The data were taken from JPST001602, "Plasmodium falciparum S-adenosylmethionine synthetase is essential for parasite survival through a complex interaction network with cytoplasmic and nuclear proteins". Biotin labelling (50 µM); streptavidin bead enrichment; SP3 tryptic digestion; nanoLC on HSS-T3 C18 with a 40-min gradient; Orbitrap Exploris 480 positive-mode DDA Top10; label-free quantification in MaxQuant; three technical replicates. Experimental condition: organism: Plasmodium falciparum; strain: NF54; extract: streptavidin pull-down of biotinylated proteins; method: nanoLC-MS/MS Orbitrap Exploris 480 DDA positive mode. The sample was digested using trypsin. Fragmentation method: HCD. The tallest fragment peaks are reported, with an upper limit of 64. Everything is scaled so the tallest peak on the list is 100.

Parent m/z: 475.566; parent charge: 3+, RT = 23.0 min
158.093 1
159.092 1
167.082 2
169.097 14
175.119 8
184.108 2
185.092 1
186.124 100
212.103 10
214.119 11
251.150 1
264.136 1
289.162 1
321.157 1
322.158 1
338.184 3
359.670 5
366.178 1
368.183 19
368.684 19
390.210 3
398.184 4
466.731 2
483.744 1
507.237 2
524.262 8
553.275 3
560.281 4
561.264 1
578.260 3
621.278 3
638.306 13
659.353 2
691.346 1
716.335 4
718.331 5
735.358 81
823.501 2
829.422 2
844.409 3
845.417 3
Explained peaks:
  175.119 y1+
  716.335 y5+
  390.210 y3+
  578.260 b5-H2O+
  553.275 y4+
  829.422 y6+
  691.346 b6-H2O+
  158.093 y1-NH3+
  483.744 y7++
  289.162 y2+
Matches:
#1 ETDLHIYYTNR [very likely]
Mods: none
Calculated mass: 1423.6732 Da
Bond coverage: 7 of 10
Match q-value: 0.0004
Neutral mass: 1423.676 Da
Stretches of unproven order: E1-L4